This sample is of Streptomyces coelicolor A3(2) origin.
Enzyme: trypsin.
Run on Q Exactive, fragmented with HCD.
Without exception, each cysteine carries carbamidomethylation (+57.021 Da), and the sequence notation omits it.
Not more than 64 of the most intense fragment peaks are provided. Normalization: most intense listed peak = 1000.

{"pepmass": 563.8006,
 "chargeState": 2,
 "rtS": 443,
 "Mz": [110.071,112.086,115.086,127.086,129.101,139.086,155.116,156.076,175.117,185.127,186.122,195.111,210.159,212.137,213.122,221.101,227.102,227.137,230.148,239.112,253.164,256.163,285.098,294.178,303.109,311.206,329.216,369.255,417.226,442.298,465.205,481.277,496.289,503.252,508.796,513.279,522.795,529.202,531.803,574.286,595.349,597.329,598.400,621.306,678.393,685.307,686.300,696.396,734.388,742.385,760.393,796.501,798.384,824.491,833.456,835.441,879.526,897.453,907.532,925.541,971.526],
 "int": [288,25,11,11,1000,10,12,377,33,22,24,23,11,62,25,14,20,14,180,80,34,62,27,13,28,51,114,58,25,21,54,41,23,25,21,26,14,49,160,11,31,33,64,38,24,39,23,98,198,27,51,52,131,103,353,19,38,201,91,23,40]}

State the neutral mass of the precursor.
That works out to 1125.587 Da: (m/z − 1.00728) × 2.

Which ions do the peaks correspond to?
156.076 → y(1) +H
303.109 → y(2) +M(ox)
529.202 → y(4) +PE
685.307 → y(5) +R
798.384 → y(6) +L
897.453 → y(7) +V
513.279 → y(8)++ +K
230.148 → b(2) +TK
329.216 → b(3) +V
442.298 → b(4) +L
598.400 → b(5) +R
824.491 → b(7) +PE
971.526 → b(8) +M(ox)
239.112 → y(2)-CH4SO
285.098 → y(2)-H2O
465.205 → y(4)-CH4SO
621.306 → y(5)-CH4SO
734.388 → y(6)-CH4SO
833.456 → y(7)-CH4SO
481.277 → y(8)-CH4SO++
212.137 → b(2)-H2O
213.122 → b(2)-NH3
311.206 → b(3)-H2O
907.532 → b(8)-CH4SO
796.501 → a(7)
531.803 → prec-CH4SO++
369.255 → VLR internal
110.071 → immonium H
112.086 → immonium R-NH3

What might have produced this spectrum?
1. TKVLRPEM(ox)H (near certain, 99%)